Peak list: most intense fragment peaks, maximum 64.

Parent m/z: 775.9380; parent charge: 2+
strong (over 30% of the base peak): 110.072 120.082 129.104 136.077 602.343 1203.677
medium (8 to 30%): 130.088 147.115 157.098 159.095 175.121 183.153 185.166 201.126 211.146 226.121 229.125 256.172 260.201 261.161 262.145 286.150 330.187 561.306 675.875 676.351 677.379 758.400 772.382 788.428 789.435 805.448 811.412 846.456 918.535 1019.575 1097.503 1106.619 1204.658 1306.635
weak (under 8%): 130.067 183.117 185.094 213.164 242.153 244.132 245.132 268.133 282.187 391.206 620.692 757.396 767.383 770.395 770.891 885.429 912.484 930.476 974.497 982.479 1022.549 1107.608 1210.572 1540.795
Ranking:
1. LSFPSTLQTGTGTLK (almost certain, 99%)
Elemental formula: C69H115N17O23; Calculated monoisotopic mass: 1549.8352 Da; Precursor mass error: +16.9 ppm; Explained intensity: 43%; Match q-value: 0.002; Precursor neutral mass: 1549.861 Da
What each peak is:
immonium F 120.082
y1-H2O+ 129.104
y1-NH3+ 130.088
y1+ 147.115
b2-H2O+ 183.117
b2+ 201.126
y2+ 260.201
b3-H2O+ 330.187
y12++ 602.343
y13++ 675.875
y7+ 677.379
y8-NH3+ 788.428
y8+ 805.448
y9+ 918.535
y10+ 1019.575
y11+ 1106.619
y12+ 1203.677

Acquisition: Sampled organism(s): Homo sapiens. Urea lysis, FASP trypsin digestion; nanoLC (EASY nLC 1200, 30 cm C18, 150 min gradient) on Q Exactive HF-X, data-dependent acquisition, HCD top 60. Conditions of this sample: strain: HK-2; material: cells. The digesting enzyme was trypsin. For these spectra the fragmentation method was HCD.